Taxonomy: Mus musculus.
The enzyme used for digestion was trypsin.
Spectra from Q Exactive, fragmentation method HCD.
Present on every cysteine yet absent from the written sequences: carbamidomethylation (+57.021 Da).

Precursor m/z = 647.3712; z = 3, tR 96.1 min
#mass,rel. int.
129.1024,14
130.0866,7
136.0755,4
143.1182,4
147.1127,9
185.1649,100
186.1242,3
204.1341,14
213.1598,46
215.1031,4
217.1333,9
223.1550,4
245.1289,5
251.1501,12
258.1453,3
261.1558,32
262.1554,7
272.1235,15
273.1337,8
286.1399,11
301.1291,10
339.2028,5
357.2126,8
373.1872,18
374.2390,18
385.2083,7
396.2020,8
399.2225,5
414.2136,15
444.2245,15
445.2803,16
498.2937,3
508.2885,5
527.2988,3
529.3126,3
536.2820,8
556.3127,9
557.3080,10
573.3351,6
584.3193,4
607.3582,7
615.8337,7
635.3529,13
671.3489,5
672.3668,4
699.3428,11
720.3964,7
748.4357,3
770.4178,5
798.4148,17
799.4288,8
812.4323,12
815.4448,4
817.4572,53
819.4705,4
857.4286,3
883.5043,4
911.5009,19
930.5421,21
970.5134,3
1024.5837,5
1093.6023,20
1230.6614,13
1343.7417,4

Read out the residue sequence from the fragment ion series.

Precursor: m/z 647.3712; charge: 3+; neutral mass: 1939.092 Da.

y fragments, read from the C-terminus, starting with one water and one proton (19.018):
y1 147.1127: +128.0949 = K
y2 204.1341: +57.0214 = G
y3 261.1558: +57.0217 = G
y4 374.2390: +113.0832 = L/I
y5 445.2803: +71.0413 = A
y6 573.3351: +128.0548 = Q
y7 720.3964: +147.0613 = F
y8 817.4572: +97.0608 = P
y9 930.5421: +113.0849 = L/I
y10 1093.6023: +163.0602 = Y
y11 1230.6614: +137.0591 = H
y12 1343.7417: +113.0803 = L/I
Step from the last y ion to MH+: 596.36 = a stretch of undetermined residues

Result: <596.36>LHYLPFQALGGK, incomplete where a mass is shown. L = Leu or Ile.

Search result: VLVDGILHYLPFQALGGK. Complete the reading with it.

The gap of 596.36 is VLVDGI, calculated 596.353.
The whole peptide comes to 1939.093 Da, against 1939.092 measured.

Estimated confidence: very high, 99%
Peak annotations: 147.1127 [y1], 204.1341 [y2], 261.1558 [y3], 374.2390 [y4], 445.2803 [y5], 573.3351 [y6], 720.3964 [y7], 817.4572 [y8], 930.5421 [y9], 1093.6023 [y10], 1230.6614 [y11], 615.8337 [y11 2+], 1343.7417 [y12], 213.1598 [b2], 129.1024 [y1-H2O], 130.0866 [y1-NH3], 186.1242 [y2-H2O], 357.2126 [y4-NH3], 556.3127 [y6-NH3], 185.1649 [a2], 215.1031 [int VD], 217.1333 [int PF-CO], 223.1550 [int LH-CO], 245.1289 [int PF], 251.1501 [int LH], 272.1235 [int VDG], 273.1337 [int HY-CO], 286.1399 [int DGI], 301.1291 [int HY], 373.1872 [int PFQ], 385.2083 [int LVDG], 399.2225 [int DGIL], 414.2136 [int LHY], 444.2245 [int PFQA], 527.2988 [int ILHY], 557.3080 [int PFQAL], 136.0755 [imm(Y)]